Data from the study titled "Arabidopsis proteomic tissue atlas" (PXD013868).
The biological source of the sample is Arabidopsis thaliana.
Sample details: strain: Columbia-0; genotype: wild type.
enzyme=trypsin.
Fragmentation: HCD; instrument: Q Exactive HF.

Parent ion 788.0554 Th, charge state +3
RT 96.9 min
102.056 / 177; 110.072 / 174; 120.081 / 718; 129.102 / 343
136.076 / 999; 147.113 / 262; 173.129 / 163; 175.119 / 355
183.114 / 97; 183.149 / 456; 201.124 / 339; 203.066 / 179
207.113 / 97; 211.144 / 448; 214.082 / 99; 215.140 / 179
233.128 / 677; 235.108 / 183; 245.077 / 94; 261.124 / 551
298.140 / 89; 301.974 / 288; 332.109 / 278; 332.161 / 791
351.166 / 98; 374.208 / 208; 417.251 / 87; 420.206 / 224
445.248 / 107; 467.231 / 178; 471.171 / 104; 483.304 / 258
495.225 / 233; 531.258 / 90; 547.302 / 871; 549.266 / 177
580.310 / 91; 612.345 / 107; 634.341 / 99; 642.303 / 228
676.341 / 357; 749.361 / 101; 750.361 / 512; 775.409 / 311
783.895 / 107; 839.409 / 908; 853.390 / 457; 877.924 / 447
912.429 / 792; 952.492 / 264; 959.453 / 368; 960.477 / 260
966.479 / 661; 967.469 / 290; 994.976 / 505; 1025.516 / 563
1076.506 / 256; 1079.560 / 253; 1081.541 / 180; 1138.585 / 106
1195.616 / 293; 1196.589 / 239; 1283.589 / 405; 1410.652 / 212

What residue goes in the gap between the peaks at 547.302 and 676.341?
The peaks are 129.039 apart, matching glutamate (E) with residue mass 129.043.

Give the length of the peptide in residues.
The peptide is 20 residues long.

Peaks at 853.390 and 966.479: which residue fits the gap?
Observed difference: 113.089. Matching residue: leucine or isoleucine (L/I). Residue mass: 113.084.

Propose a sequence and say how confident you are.
IPYAYGMGLISDEIYEPM[Oxidation]KR
How sure: 0.99

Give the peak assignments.
175.119 [y1]; 547.302 [y4]; 676.341 [y5]; 839.409 [y6]; 420.206 [y6^2]; 952.492 [y7]; 1081.541 [y8]; 1283.589 [y10]; 642.303 [y10^2]; 783.895 [y13^2]; 877.924 [y15^2]; 959.453 [y16^2]; 994.976 [y17^2]; 1076.506 [y18^2]; 750.361 [y19^3]; 211.144 [b2]; 374.208 [b3]; 445.248 [b4]; 853.390 [b8]; 966.479 [b9]; 1079.560 [b10]; 1410.652 [b13]; 483.304 [y4-64]; 612.345 [y5-64]; 775.409 [y6-64]; 183.149 [a2]; 417.251 [a4]; 173.129 [int IS-28]; 183.114 [int IS-18]; 201.124 [int IS]; 203.066 [int SD]; 207.113 [int YA-28]; 233.128 [int PY-28]; 235.108 [int YA]; 245.077 [int DE]; 261.124 [int PY]; 332.109 [int SDE]; 332.161 [int PYA]; 495.225 [int PYAY]; 102.056 [immonium E]; 136.076 [immonium Y]